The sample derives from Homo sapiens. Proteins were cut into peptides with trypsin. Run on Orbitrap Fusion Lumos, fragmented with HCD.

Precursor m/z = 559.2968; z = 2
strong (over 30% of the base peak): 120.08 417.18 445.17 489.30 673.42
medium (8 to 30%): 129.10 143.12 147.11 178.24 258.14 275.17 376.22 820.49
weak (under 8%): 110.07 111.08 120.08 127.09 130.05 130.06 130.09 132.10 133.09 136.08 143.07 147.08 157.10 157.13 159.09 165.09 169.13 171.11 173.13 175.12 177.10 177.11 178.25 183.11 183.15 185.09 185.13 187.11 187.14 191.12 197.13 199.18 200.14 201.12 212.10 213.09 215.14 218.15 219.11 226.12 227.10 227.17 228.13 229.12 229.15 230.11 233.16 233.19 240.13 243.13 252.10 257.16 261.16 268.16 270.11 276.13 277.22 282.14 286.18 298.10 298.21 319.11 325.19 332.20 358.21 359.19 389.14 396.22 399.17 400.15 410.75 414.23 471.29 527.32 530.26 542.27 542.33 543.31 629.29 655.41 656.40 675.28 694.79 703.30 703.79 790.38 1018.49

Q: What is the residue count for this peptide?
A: Its length is 10 residues.

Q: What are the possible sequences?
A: [-17.0265]-QDAFLALTQK
Conf.: 0.99

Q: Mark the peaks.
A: 120.08 immonium F | 129.10 y1-H2O | 130.09 y1-NH3 | 147.11 y1 | 157.13 int LA-CO | 185.13 int LA | 187.14 int LT-CO | 191.12 int AF-CO | 197.13 int LT-H2O | 212.10 int TQ-H2O | 215.14 int LT | 219.11 int AF | 230.11 int TQ | 233.16 int FL-CO | 257.16 y2-H2O | 258.14 y2-NH3 | 261.16 int FL | 268.16 int ALT-H2O | 270.11 a3 | 275.17 y2 | 286.18 int ALT | 298.10 b3 | 298.21 int LAL | 332.20 int AFL | 358.21 y3-H2O | 359.19 y3-NH3 | 376.22 y3 | 410.75 y7 2+ | 414.23 int ALTQ | 417.18 a4 | 445.17 b4 | 471.29 y4-H2O | 489.30 y4 | 542.33 y5-H2O | 543.31 y5-NH3 | 629.29 b6 | 655.41 y6-H2O | 656.40 y6-NH3 | 673.42 y6 | 820.49 y7

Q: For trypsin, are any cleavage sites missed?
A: No missed cleavages.

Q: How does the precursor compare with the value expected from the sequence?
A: The error is -2.2 ppm relative to the theoretical m/z of 559.2980.

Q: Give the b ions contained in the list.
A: b3, b4 and b6.

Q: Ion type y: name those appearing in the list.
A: y1, y2, y3, y4, y6 and y7.